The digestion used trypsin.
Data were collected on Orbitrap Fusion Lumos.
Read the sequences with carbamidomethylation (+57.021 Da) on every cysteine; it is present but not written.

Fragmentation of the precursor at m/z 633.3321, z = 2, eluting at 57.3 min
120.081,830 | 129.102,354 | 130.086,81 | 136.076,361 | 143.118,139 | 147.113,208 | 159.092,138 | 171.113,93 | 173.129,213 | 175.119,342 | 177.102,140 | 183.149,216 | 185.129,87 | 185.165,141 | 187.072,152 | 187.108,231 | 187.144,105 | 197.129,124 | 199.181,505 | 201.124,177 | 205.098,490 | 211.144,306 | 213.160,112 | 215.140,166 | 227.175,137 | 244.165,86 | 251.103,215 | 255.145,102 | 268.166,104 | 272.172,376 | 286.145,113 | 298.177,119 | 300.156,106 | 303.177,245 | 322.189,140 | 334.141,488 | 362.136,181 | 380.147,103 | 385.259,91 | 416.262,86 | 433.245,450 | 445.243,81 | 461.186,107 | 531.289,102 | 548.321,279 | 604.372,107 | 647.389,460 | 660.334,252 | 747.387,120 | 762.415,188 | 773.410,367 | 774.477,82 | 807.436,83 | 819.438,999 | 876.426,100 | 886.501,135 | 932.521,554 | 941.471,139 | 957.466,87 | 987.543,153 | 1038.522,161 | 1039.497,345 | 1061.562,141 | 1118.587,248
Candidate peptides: no peptide assigned
Precursor neutral mass: 1264.650 Da